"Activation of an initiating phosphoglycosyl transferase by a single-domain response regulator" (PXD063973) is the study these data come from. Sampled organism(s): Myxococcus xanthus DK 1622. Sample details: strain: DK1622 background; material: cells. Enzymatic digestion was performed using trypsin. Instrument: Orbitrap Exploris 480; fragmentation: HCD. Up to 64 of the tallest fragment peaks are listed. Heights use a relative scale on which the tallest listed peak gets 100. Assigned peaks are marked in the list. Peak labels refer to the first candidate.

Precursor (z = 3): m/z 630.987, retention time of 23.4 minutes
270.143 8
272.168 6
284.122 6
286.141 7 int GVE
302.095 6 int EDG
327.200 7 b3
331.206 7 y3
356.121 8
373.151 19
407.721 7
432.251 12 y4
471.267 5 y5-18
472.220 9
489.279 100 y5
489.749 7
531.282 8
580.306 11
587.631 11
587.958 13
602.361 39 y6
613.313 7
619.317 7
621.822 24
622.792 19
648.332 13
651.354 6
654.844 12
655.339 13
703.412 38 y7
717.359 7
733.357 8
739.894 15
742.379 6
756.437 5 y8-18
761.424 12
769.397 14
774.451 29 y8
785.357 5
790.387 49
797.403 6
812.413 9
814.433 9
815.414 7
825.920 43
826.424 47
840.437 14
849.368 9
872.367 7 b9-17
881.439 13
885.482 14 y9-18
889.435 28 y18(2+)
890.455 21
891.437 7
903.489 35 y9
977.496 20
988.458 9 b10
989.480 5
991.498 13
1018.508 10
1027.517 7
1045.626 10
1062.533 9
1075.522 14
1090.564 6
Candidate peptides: {"LNVSSSEDGVEATIGTGVR": "almost certain, 99%"}
PTMs: none; Formula: C77H131N23O32; Matched intensity: 36%; Species: Myxococcus xanthus; Precursor neutral mass: 1889.939 Da; Order taken from the database: N2-V3, S4-V10, G17-R19
Likely co-fragmented peptide: LQGDGLAFIHAGGTLHER, charge 3, m/z 631.33; its peaks: b7 655.339, y7 769.397, y8 840.437, y9 977.496